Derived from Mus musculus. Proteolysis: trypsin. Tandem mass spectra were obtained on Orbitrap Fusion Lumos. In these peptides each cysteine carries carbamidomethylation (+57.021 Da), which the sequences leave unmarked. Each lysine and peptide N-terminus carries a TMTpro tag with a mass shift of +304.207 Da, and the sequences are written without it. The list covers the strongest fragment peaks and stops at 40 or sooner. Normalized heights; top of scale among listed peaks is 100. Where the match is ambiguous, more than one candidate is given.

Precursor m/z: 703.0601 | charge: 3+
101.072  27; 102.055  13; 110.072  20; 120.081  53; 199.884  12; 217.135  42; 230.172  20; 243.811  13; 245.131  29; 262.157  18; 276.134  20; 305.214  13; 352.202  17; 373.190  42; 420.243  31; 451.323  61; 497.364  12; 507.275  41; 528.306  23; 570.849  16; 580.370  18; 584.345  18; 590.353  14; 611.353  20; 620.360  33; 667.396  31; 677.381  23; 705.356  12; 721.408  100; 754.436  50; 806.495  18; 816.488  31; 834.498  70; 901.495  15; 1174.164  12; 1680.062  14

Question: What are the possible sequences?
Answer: DSLTLPFQFSSEK (prob. 0.99)

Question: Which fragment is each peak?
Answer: 101.072 [immonium Q] | 102.055 [immonium E] | 120.081 [immonium F] | 217.135 [internal PF-CO] | 245.131 [internal PF] | 276.134 [internal FQ] | 305.214 [tag ion] | 373.190 [internal PFQ] | 420.243 [b1] | 451.323 [y1] | 507.275 [b2] | 580.370 [y2] | 620.360 [b3] | 667.396 [y3] | 721.408 [b4] | 754.436 [y4] | 806.495 [a5] | 816.488 [b5-H2O] | 834.498 [b5] | 901.495 [y5]

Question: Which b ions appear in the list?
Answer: b1, b2, b3, b4 and b5.

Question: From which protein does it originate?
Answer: Elongator complex protein 5 (Elp5, Q99L85), residues 251 to 263.

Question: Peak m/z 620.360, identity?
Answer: The ion observed at m/z 620.360 is b3. It represents the first 3 residues (DSL), charge 1+.

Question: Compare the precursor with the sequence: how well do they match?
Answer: Using the theoretical m/z of 703.0571, one obtains an error of +4.3 ppm.